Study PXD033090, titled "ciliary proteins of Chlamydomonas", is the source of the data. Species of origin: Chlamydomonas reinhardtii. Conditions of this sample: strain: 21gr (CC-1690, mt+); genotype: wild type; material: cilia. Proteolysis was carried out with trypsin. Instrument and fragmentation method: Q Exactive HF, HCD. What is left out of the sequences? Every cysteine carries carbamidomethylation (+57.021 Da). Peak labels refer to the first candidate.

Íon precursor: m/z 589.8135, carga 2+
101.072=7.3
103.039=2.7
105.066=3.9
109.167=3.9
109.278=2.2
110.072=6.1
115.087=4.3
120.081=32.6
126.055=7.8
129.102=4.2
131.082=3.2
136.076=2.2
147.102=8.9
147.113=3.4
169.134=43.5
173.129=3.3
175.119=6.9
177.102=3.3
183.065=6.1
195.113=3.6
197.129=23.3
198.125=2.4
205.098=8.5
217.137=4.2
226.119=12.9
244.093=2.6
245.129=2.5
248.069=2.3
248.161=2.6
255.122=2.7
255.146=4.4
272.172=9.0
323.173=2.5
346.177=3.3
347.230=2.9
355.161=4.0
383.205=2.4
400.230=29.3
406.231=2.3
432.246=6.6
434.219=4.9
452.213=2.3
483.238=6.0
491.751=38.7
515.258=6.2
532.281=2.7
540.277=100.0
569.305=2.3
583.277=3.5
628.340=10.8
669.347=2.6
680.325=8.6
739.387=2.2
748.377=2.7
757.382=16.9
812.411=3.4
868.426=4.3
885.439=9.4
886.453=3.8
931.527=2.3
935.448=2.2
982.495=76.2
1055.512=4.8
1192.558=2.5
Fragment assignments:
- y1, 175.119
- y2, 272.172
- y3, 400.230
- y4, 515.258
- y5, 628.340
- y6, 757.382
- y7, 885.439
- y8, 982.495
- y8 2+, 491.751
- y9 2+, 540.277
- b2, 197.129
- y2-NH3, 255.146
- y3-NH3, 383.205
- y7-H2O 2+, 434.219
- y8-NH3 2+, 483.238
- a2, 169.134
- int. PP, 195.113
- int. PQ-CO, 198.125
- int. PQ, 226.119
- int. DQ, 244.093
- int. PPQ, 323.173
- int. PQE, 355.161
- int. PPQE, 452.213
- int. PPQELD, 680.325
- imm Q, 101.072
Top hit: VPPQELDQPR
Chance of being right: 0.99
Elemental formula: C51H83N15O17
Calculated monoisotopic mass: 1177.6091 Da
Precursor mass error: +2.8 ppm
Matched intensity: 71%
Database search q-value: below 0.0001
Protein match: Uncharacterized protein (CHLRE_01g017650v5, A0A2K3E5X9)
Residues: 103-112
Protein's organism: Chlamydomonas reinhardtii
Observed mass: 1177.612 Da
Order not fixed by the main ion series: none